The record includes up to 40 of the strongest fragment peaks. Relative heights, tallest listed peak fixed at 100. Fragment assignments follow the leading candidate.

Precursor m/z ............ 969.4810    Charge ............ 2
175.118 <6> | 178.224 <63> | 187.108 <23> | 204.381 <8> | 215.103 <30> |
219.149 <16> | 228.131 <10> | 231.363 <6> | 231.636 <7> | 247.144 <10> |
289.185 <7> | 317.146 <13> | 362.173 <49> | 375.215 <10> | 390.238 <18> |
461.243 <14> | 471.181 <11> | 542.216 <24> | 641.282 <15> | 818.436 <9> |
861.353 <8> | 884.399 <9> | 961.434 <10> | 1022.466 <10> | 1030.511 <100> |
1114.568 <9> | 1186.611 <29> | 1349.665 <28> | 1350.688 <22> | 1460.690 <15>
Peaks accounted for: {"a2": 187.11, "b2": 215.10, "int VF-28": 219.15, "int VF": 247.14, "y3": 289.19, "b3": 362.17, "y4": 390.24, "b4": 461.24, "int PDEEA": 542.22, "int PDEEAV": 641.28, "y8": 818.44, "y10": 1030.51, "y12": 1186.61, "y13": 1349.67, "y14-17": 1460.69}
Suggested sequence: DVFVQYGVPDEEAVTAAK
Match confidence: 0.99
Chemical formula: C87H132N20O30
Theoretical neutral mass: 1936.9418 Da
Precursor mass error: +2.9 ppm
Bond coverage: 9 of 17

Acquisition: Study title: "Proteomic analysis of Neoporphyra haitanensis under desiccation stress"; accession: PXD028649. Taxon: Pyropia haitanensis. The sample: material: thalli; treatment: desiccation to 5% relative water content. The proteins had been digested by trypsin. Peptides were fragmented with HCD and the spectra were recorded on Orbitrap Fusion Lumos.